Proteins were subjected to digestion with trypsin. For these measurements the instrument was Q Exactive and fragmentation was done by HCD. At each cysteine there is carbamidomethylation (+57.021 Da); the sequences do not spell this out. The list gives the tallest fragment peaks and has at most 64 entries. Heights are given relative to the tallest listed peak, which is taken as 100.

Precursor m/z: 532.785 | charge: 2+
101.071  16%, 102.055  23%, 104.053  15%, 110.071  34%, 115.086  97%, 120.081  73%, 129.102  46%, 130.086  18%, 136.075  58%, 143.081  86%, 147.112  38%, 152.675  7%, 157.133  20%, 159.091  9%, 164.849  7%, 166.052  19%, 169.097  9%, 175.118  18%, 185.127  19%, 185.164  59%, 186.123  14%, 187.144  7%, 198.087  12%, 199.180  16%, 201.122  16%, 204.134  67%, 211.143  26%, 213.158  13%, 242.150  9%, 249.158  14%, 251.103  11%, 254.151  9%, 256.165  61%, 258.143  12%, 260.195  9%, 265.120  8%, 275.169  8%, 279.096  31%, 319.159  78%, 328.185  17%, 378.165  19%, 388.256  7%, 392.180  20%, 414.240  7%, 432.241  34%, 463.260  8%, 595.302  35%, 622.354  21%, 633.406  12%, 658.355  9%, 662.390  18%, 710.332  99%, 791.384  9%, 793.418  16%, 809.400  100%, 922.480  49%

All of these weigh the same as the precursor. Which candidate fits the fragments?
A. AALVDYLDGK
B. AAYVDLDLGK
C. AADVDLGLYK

AALVDYLDGK, labeled A.

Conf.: confident
What each peak is: 147.112 (y1); 204.134 (y2); 319.159 (y3); 432.241 (y4); 595.302 (y5); 710.332 (y6); 809.400 (y7); 922.480 (y8); 143.081 (b2); 256.165 (b3); 129.102 (y1-H2O); 130.086 (y1-NH3); 186.123 (y2-H2O); 791.384 (y7-H2O); 115.086 (a2); 157.133 (internal AL-CO); 185.127 (internal AL); 185.164 (internal LV-CO); 213.158 (internal LV); 251.103 (internal DY-CO); 279.096 (internal DY); 328.185 (internal LVD); 378.165 (internal VDY); 392.180 (internal DYL); 136.075 (imm. Y)